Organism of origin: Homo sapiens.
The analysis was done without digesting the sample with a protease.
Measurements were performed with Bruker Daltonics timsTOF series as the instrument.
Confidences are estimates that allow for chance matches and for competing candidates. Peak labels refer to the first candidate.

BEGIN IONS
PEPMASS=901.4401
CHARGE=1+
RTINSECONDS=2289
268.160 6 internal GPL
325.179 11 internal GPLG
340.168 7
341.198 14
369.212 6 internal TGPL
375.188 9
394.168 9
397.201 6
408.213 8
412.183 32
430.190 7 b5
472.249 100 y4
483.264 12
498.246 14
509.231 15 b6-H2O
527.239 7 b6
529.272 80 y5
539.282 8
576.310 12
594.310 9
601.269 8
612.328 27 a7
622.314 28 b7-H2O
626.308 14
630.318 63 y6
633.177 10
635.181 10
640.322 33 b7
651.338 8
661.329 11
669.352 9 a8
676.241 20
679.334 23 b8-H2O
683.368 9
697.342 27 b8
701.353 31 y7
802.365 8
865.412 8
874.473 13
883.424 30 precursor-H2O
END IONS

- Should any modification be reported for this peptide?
  No, none.

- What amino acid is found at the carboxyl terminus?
  Tryptophan [W].

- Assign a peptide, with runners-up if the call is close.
  EAATGPLGW
Match probability: 0.99
Close rivals: nothing close

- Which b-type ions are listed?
  b5, b6, b7 and b8.

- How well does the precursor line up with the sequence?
  The mass error is -1.5 ppm, as the calculated m/z is 901.4414.

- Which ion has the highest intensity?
  Identity of m/z 472.249: y4 - the last 4 residues (PLGW), charge 1+.